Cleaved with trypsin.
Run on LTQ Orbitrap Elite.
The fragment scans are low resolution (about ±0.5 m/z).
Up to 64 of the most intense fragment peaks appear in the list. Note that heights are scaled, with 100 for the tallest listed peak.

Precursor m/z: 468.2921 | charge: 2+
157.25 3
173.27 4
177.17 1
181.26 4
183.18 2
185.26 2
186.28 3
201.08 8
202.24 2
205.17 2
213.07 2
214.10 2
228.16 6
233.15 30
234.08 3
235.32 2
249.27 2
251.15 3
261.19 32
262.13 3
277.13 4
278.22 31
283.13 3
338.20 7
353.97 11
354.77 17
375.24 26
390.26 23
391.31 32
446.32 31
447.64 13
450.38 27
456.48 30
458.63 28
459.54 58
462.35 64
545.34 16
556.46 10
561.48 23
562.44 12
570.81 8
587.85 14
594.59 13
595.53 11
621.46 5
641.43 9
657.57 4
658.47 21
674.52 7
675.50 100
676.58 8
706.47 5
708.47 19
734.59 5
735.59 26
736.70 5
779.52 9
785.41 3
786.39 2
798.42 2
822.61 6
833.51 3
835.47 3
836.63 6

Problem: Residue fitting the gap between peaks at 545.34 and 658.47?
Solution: The peaks are 113.13 apart, matching leucine or isoleucine (L/I) with residue mass 113.08.

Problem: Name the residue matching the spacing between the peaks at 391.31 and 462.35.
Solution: A gap of 71.04 fits alanine (A), residue mass 71.04.

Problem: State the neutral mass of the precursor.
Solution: 934.570 Da, i.e. (m/z − 1.00728) × 2.

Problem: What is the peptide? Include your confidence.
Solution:
- IFNVAIPR(+6.02) - 99%

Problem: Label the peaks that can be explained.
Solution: 181.26 y1 +R(+6.02) | 278.22 y2 +P | 391.31 y3 +I | 462.35 y4 +A | 561.48 y5 +V | 675.50 y6 +N | 822.61 y7 +F | 261.19 b2 +IF | 375.24 b3 +N | 545.34 b5 +VA | 658.47 b6 +I | 641.43 b6-NH3 | 233.15 a2 | 459.54 precursor-H2O++ | 676.58 y6 iso1

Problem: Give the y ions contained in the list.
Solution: y1, y2, y3, y4, y5, y6 and y7.